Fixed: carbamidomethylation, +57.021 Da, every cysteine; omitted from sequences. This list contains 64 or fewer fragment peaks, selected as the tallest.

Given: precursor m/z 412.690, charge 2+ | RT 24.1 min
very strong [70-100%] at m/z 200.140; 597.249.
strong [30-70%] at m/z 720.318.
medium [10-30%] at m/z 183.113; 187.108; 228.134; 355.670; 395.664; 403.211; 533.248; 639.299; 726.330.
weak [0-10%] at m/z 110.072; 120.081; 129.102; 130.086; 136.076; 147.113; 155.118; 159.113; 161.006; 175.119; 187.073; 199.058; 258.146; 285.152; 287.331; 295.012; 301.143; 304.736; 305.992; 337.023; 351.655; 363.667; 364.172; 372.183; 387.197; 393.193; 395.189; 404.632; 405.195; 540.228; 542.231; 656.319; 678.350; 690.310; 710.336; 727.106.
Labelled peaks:
* 175.12 = y1+
* 200.14 = a2+
* 228.13 = b2+
* 285.15 = b3+
* 355.67 = y6++
* 393.19 = y3+
* 533.25 = y5-CH4SO+
* 540.23 = y4+
* 597.25 = y5+
* 710.34 = y6+
Match: NLGM[Oxidation]SMR (0.85) / NLGMSM[Oxidation]R (0.10)
Elemental formula: C31H57N11O11S2
Matched intensity: 53%
Cleavages seen: 5 of 6
From protein: Zinc finger matrin-type protein 2 (ZMAT2, Q96NC0)
Location: 107-113
Organism: Homo sapiens
Observed mass: 823.365 Da

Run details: Species: Homo sapiens. Cleavage enzyme: trypsin. Fragmentation technique: HCD.